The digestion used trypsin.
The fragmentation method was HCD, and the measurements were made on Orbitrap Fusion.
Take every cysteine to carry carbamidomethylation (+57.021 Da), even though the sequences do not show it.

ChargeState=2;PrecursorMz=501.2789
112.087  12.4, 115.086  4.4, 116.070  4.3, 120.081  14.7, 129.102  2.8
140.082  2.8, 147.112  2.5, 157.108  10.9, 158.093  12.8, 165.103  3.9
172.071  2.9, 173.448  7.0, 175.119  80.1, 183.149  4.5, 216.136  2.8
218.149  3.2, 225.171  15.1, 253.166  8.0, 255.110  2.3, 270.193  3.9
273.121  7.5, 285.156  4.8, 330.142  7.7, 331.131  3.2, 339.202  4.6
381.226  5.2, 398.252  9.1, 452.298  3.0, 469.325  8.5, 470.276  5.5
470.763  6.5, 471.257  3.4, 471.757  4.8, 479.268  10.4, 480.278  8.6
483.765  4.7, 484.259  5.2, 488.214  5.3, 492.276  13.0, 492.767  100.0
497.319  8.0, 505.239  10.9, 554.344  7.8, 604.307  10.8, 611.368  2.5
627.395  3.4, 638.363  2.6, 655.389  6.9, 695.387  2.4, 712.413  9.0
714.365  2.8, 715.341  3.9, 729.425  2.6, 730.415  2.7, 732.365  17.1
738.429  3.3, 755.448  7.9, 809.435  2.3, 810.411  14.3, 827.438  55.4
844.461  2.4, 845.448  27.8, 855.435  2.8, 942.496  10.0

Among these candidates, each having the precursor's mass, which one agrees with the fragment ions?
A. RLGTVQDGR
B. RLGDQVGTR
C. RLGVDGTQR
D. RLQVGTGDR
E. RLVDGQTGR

Choice D, RLQVGTGDR. How many b and y ions match? 6 for A, 5 for B, 5 for C, 12 for D and 5 for E.

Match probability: 99%
Assigned peaks: y1 +R 175.119, y5 505.239, y6 +V 604.307, y7 +Q 732.365, y8 +L 845.448, b2 +RL 270.193, b3 +Q 398.252, b4 +V 497.319, b5 +G 554.344, b6 +T 655.389, b7 +G 712.413, b8 +D 827.438, y1-H2O 157.108, y1-NH3 158.093, y2-NH3 273.121, y3-NH3 330.142, y5-NH3 488.214, y7-NH3 715.341, b2-NH3 253.166, b3-NH3 381.226, b6-NH3 638.363, b7-NH3 695.387, b8-H2O 809.435, b8-NH3 810.411, a4 469.325, a6 627.395, precursor-H2O^2 492.276, precursor-NH3^2 492.767, internal QVG 285.156, imm(R-NH3) 112.087